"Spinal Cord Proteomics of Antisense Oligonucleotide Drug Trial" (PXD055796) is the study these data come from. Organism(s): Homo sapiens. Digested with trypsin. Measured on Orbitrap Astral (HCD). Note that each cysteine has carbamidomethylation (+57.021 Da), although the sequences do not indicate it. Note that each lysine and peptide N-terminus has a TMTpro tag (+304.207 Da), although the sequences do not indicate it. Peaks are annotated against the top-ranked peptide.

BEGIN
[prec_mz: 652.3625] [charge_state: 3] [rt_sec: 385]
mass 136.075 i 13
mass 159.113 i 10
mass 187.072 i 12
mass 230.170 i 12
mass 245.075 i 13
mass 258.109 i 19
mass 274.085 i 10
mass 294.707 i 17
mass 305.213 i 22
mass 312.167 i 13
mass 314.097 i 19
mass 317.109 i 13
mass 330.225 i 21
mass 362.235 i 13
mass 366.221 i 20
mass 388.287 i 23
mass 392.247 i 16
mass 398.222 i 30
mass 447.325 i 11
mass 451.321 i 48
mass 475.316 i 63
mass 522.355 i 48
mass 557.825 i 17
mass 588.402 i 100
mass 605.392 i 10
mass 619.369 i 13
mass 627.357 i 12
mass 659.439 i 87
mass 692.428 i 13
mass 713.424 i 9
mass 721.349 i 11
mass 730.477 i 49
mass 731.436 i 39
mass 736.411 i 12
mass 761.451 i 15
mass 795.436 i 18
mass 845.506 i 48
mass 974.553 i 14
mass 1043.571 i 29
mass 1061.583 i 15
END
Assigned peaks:
187.072: int AD
245.075: int DE
258.109: int AAD
274.085: int GS[-18.0106]M[+15.9949]
305.213: intact tag
362.235: b1
366.221: y5-CH4SO++
398.222: y5++
447.325: a2
451.321: y1
475.316: b2
522.355: y2
588.402: b3
605.392: y3-CH4SO
659.439: b4
730.477: b5
731.436: y5-CH4SO
795.436: y5
845.506: b6
974.553: b7
1043.571: b8-H2O
1061.583: b8
Proposed sequence: GILAADESVGS[-18.0106]M[+15.9949]AK - probable
Modifications: dehydration on S11 and oxidation on M12; Molecular formula: C72[13C]14H145N17[15N]4O27S; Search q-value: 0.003; Protein: Fructose-bisphosphate aldolase C (ALDOC, P09972); Location: 29-42; Stretches of unproven order: G10-M12